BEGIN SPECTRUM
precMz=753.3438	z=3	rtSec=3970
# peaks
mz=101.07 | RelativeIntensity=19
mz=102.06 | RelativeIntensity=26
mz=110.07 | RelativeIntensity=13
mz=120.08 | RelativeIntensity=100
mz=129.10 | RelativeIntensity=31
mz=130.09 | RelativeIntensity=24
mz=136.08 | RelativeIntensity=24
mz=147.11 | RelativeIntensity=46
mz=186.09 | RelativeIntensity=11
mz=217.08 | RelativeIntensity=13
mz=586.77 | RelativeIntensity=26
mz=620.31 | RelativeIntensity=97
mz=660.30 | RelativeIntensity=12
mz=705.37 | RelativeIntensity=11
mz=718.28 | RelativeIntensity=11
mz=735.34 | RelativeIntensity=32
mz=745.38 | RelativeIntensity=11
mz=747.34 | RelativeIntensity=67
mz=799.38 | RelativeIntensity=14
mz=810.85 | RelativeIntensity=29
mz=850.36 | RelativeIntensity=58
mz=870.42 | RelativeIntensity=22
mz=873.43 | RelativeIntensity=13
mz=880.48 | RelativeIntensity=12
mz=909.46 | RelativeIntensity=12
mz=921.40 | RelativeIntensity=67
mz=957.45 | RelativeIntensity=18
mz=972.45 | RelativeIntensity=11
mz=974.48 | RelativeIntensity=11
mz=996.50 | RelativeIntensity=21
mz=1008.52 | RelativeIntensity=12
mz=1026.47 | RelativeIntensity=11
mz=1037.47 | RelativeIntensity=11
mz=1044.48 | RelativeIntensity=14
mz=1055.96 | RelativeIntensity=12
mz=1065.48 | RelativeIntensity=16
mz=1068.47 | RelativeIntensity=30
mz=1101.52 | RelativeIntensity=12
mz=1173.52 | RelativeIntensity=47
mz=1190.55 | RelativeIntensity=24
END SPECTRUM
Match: QGETMRIASSEFADDPCSSVK
Match probability: 0.99
Share of listed intensity explained: 81%; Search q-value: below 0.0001; From protein: Catenin alpha-2 (Ctnna2, Q61301); Species: Mus musculus; Measured neutral mass: 2257.010 Da; Residues the ladder does not order: T4-S9, S10-E11, P16-V20
Matched peaks: [(120.08, "immonium F"), (620.31, "y6"), (921.40, "y9"), (747.34, "precursor-H2O^3+"), (850.36, "y8"), (1173.52, "b11-NH3"), (147.11, "y1"), (735.34, "y7"), (129.10, "y1-H2O"), (1068.47, "y10"), (810.85, "b15-H2O^2+"), (102.06, "immonium E"), (586.77, "b11-H2O^2+"), (130.09, "y1-NH3"), (1190.55, "b11"), (870.42, "b8-NH3"), (101.07, "a1"), (957.45, "b9-NH3"), (1065.48, "y20^2+"), (799.38, "b7-NH3"), (1044.48, "b10-NH3"), (217.08, "int SE"), (972.45, "y18^2+"), (186.09, "b2"), (974.48, "b9")]

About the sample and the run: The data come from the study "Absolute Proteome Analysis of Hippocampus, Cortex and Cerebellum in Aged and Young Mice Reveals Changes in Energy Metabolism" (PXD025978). Organism: Mus musculus. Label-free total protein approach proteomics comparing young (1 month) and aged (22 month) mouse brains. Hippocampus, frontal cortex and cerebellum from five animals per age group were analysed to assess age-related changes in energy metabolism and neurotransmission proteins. Recorded for this sample: strain: C57BL/10J; extract: SDS lysate, MED FASP LysC and trypsin digest. The enzyme used for digestion was trypsin. Spectra were acquired by HCD fragmentation; the instrument was Q Exactive HF.